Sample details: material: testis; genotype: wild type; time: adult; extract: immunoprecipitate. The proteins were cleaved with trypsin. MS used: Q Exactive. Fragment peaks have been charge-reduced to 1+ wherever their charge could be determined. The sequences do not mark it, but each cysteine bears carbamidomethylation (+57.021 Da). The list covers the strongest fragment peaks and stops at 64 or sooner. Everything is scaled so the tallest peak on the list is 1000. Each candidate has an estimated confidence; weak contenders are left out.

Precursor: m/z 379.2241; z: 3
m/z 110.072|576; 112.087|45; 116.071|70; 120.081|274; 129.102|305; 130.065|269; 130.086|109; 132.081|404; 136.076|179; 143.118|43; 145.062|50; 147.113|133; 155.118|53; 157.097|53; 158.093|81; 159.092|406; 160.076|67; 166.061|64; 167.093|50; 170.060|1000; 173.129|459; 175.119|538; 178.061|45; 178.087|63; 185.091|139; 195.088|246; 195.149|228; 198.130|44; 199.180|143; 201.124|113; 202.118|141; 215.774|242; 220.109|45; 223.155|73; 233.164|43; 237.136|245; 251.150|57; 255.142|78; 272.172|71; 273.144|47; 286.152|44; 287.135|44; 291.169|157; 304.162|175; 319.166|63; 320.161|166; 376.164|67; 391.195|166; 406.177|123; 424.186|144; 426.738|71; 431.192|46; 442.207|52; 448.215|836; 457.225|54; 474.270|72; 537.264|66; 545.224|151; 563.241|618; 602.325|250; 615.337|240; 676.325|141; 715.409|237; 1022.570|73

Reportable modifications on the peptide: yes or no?
No modification to report.

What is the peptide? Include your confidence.
ILGHIQTTPR
Assignment confidence: high

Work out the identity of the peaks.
{"110.07": "Imm-H", "175.12": "y1", "602.33": "y5", "715.41": "y6", "199.18": "a2", "158.09": "y1-17", "255.14": "y2-17", "1022.57": "y9", "474.27": "y4", "426.74": "y7^2+", "272.17": "y2", "112.09": "Imm-R-17"}

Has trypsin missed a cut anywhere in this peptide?
No missed cleavages.

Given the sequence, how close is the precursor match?
Taking 379.2243 as the calculated m/z, the error equals -0.4 ppm.